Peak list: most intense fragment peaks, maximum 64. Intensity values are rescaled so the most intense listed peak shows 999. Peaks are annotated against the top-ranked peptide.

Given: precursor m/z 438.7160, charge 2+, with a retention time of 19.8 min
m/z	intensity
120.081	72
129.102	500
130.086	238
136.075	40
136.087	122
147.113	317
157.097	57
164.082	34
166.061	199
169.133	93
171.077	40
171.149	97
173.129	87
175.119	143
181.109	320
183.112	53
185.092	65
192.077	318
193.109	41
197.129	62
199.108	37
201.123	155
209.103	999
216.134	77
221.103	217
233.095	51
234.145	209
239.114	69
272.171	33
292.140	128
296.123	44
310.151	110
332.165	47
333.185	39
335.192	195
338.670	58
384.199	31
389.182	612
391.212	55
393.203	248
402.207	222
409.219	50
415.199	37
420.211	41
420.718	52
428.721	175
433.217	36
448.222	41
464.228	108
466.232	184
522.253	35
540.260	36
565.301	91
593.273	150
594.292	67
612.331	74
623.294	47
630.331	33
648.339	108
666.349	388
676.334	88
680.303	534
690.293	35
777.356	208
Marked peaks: a2 = 169.133; y1 = 175.119; b2 = 197.129; y3 = 333.185; y7 2+ = 389.182; y4 = 464.228; y5 = 593.273; y6 = 680.303; y7 = 777.356
Top candidate: VPSQ[Deamidated]MSAR 0.99
Mods: deamidation on Q4 | Elemental formula: C35H61N11O13S | Backbone bonds with an ion: 6 of 7 | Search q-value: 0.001 | Source protein: Vitellogenin domain-containing protein (apobb.1, A0A8C4GX89) | Position in protein: 3463-3470 | Neutral mass: 875.417 Da

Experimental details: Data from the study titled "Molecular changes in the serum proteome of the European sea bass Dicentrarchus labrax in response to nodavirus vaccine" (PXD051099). The sample was taken from Dicentrarchus labrax. Conditions of this sample: material: blood serum. Protease: trypsin. The instrument was Orbitrap Exploris 480.